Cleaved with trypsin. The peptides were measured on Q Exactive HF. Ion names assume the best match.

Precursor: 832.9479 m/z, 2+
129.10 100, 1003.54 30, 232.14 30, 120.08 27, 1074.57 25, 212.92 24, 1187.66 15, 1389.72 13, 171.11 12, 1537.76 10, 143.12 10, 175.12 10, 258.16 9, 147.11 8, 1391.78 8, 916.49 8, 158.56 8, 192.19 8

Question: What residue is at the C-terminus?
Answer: Arginine, i.e. R.

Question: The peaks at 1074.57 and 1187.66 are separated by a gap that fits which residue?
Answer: Spacing 113.09 -> leucine or isoleucine (L/I), residue mass 113.08.

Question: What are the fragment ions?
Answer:
175.12	y1
232.14	y2
916.49	y8
1003.54	y9
1074.57	y10
1187.66	y11
1389.72	y13
258.16	b2-H2O
120.08	immonium F

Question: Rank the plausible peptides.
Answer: KFSDLASEVTLLEGR [99%]

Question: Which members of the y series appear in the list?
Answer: y1, y2, y8, y9, y10, y11 and y13.

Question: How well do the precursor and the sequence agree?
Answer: The error is +1.9 ppm relative to the theoretical m/z of 832.9463.

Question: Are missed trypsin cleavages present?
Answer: 1: after K1.